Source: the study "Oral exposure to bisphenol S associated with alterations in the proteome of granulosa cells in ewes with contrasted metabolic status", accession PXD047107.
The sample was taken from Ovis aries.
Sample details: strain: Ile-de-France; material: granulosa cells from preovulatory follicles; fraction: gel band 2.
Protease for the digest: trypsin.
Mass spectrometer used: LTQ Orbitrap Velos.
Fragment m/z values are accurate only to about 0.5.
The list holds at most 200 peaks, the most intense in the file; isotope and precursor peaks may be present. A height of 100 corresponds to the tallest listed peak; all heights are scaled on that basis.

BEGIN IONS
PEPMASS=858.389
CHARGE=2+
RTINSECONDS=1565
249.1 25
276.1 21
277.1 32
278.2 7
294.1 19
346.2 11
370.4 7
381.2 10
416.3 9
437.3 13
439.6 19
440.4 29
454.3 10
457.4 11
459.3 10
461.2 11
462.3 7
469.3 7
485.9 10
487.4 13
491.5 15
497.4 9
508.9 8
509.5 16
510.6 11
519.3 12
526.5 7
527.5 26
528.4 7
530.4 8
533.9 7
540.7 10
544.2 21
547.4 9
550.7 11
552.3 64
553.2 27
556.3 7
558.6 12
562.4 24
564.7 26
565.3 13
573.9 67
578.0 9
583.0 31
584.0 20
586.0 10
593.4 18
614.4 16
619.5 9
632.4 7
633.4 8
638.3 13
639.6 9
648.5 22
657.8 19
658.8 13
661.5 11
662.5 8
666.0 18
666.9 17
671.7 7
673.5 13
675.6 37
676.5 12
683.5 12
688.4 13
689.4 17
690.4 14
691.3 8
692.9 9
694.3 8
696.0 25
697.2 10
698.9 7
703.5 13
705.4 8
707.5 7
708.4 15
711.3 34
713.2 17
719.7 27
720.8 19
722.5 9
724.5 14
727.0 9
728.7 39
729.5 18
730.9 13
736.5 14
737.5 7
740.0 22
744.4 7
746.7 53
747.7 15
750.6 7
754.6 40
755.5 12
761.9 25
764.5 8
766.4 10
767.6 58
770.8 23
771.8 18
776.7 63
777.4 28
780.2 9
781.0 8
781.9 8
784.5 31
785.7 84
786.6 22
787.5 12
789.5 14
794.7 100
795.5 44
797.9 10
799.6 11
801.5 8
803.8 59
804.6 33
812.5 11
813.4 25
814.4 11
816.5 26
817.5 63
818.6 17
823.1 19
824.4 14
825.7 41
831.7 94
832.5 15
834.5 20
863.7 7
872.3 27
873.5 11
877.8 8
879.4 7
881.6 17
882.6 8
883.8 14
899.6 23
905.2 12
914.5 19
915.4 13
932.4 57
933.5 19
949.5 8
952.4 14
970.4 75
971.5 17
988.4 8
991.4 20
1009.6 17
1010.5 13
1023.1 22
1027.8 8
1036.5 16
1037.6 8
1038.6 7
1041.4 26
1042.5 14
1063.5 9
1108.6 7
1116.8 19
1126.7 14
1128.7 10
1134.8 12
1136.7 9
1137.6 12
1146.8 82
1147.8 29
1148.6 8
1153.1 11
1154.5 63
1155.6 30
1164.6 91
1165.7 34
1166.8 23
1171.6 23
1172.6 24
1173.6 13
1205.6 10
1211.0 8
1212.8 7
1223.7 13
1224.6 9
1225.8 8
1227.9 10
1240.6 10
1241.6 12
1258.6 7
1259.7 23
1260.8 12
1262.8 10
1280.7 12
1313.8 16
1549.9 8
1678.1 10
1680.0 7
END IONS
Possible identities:
1) YIC[Carbamidomethyl]DHQDALSSKLK and a calcium ion in place of two protons (+37.947 Da), position not fixed by the fragments | 90%
Fragment matches: 277.1 b2; 370.4 y3-18; 437.3 b3; 457.4 y4-18; 552.3 b4; 553.2 b4 13C; 562.4 y5; 583.0 y10^2; 675.6 y6; 676.5 y6 13C; 689.4 b5; 746.7 y7; 747.7 y7 13C; 817.5 b6; 818.6 b6 13C; 899.6 y8; 952.4 b7-18; 970.4 b7; 971.5 b7 13C; 1009.6 y9-18; 1010.5 y9-18 13C; 1041.4 b8; 1042.5 b8 13C; 1154.5 b9; 1155.6 b9 13C; 1164.6 y10; 1165.7 y10 13C; 1241.6 b10